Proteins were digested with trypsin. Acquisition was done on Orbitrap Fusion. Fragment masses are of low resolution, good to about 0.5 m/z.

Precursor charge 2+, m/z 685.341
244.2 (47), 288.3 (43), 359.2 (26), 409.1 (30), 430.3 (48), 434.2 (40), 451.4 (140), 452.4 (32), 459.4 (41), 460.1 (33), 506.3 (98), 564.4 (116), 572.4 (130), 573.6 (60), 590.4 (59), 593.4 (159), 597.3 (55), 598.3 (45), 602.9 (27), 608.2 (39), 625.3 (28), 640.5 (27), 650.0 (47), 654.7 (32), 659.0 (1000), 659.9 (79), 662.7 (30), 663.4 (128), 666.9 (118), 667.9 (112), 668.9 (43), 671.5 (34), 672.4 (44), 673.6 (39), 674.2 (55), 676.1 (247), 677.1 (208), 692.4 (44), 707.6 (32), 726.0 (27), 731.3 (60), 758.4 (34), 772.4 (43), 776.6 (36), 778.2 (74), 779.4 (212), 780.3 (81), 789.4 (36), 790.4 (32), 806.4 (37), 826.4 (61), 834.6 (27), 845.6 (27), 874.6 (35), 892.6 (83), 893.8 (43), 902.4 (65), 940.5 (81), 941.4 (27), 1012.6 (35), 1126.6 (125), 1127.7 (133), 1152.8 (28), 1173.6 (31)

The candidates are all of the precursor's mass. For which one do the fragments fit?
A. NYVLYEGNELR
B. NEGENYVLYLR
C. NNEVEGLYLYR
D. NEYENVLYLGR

NEGENYVLYLR, listed as B. Matched ions (b and y): 2 for A, 11 for B, 2 for C and 4 for D.

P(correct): 99%
Marked peaks: y2 +LR 288.3, y3 +Y 451.4, y4 +L 564.4, y5 +V 663.4, y6 +Y 826.4, y7 +N 940.5, y9 +GE 1126.6, b2 +NE 244.2, b4 +GE 430.3, b7 +NYV 806.4, y3-NH3 434.2, b7-NH3 789.4, b8-NH3 902.4, p-H2O^2 676.1, y3 M+1 452.4, y7 M+1 941.4